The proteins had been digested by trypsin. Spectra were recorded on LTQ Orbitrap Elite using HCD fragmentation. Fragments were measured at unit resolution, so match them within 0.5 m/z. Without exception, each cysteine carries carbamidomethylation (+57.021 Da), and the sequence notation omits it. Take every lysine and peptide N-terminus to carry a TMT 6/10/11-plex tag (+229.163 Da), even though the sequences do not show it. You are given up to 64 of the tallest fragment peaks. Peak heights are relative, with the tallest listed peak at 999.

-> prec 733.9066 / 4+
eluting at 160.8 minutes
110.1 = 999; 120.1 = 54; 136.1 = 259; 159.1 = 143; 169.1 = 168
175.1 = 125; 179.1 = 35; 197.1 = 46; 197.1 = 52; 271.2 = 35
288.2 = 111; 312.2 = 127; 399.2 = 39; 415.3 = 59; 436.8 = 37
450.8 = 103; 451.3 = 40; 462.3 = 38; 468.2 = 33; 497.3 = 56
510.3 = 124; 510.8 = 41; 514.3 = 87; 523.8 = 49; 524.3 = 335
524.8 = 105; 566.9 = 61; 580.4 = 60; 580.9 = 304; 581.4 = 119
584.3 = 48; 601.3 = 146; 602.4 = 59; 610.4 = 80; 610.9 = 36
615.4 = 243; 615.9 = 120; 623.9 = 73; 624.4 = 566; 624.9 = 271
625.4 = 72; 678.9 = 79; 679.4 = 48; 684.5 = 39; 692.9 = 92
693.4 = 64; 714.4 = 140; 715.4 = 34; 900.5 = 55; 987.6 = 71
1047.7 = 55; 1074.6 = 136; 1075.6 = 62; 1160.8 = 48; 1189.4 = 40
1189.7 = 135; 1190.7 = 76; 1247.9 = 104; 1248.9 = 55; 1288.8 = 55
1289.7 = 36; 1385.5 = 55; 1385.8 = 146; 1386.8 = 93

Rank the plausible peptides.
KIEAFLSHYPVDSSWISPELR
Chance of being right: 99%

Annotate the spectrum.
imm H (110.1), b7²⁺ (624.4), b5²⁺ (524.3), b6²⁺ (580.9), imm Y (136.1), y12 (1385.8), y5 (601.3), imm W (159.1), y6 (714.4), y9 (1074.6), y10 (1189.7), y1 (175.1), y2 (288.2), b7 (1247.9), b4²⁺ or y7²⁺ (450.8), y12 13C (1386.8), b8²⁺ (692.9), y4 (514.3), y10 13C (1190.7), y8 (987.6), y9 13C (1075.6), b3²⁺ (415.3), y5 13C (602.4), y4-NH3 (497.3), y11 (1288.8), b7 13C (1248.9), b5 (1047.7), imm F (120.1), b6 (1160.8), y5-NH3 (584.3), y3-H2O (399.2), y11 13C (1289.7), y2-NH3 (271.2), y6 13C (715.4)

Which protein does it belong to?
ATP-dependent RNA helicase DHX30 (Dhx30, Q99PU8), residues 380 to 400 (other genes whose proteins hold it: 1).

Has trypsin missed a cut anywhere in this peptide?
The count is 1, after K1.

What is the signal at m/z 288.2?
That's y2 at m/z 288.2, in other words the last 2 residues (LR), charge 1+.